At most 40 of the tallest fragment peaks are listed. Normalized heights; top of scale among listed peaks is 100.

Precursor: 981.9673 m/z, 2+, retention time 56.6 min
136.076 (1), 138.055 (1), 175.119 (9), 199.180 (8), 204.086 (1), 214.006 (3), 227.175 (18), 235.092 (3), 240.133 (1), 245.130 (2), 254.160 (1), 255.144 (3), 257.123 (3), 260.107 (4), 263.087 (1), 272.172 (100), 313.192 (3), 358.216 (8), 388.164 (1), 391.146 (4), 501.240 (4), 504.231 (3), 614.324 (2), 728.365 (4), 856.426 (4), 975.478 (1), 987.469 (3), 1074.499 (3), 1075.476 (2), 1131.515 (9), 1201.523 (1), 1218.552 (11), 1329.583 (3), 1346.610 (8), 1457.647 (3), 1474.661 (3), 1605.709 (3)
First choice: ILMMQQSGSMQNINDPR
Assignment confidence: near certain, 99%
Formula: C79H135N25O27S3
Error: +4.0 ppm
Intensity explained: 94%
Measured neutral mass: 1961.920 Da
Explained peaks: 175.119 [y1]; 272.172 [y2]; 501.240 [y4]; 614.324 [y5]; 728.365 [y6]; 856.426 [y7]; 987.469 [y8]; 1074.499 [y9]; 1131.515 [y10]; 1218.552 [y11]; 1346.610 [y12]; 1474.661 [y13]; 1605.709 [y14]; 227.175 [b2]; 358.216 [b3]; 254.160 [y2-H2O]; 255.144 [y2-NH3]; 1201.523 [y11-NH3]; 1329.583 [y12-NH3]; 1457.647 [y13-NH3]; 199.180 [a2]; 235.092 [internal MM-CO]; 245.130 [internal LM]; 257.123 [internal QQ]; 260.107 [internal MQ]; 263.087 [internal MM]; 388.164 [internal MQQ]; 391.146 [internal MMQ]; 504.231 [internal LMMQ]

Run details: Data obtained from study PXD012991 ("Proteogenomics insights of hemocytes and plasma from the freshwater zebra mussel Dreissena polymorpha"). The origin of the sample is Dreissena polymorpha. The protease here was trypsin. Source instrument: Q Exactive.